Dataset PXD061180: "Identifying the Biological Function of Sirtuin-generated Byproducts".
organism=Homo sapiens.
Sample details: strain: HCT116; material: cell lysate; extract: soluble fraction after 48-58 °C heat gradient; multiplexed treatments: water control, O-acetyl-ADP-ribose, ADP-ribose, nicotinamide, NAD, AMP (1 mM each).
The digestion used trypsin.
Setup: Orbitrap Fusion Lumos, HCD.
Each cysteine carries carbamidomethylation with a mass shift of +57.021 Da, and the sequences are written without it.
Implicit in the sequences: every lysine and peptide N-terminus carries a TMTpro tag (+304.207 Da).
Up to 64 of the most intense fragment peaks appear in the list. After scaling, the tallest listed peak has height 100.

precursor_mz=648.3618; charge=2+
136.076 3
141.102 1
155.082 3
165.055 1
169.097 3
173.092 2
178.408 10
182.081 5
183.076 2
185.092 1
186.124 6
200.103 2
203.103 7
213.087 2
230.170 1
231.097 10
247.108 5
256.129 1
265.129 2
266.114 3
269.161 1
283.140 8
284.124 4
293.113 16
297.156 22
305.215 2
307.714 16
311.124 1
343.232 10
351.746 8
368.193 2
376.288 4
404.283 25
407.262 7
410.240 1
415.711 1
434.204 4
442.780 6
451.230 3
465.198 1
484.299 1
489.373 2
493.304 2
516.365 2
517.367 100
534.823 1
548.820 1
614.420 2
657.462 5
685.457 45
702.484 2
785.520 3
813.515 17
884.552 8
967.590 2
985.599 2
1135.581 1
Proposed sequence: VLPAQATEY
Confidence: near certain, 99%
Could also be: none
Precursor error: -0.2 ppm | Matched intensity: 73% | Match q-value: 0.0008 | Measured neutral mass: 1294.709 Da
Assigned peaks: {"y1 +Y": 182.081, "y2 +E": 311.124, "b1 +V": 404.283, "b2 +L": 517.367, "b3 +P": 614.420, "b4 +A": 685.457, "b5 +Q": 813.515, "b6 +A": 884.552, "b7 +T": 985.599, "y2-H2O": 293.113, "y4-H2O": 465.198, "b7-H2O": 967.590, "a1": 376.288, "a2": 489.373, "a4": 657.462, "a5": 785.520, "internal PA-CO": 141.102, "internal AT-H2O": 155.082, "internal PA": 169.097, "internal AT": 173.092, "internal AQ": 200.103, "internal TE-CO": 203.103, "internal TE-H2O": 213.087, "internal TE": 231.097, "internal PAQ": 297.156, "internal PAQA": 368.193, "internal LPAQ": 410.240, "immonium Y": 136.076, "tag ion": 305.215}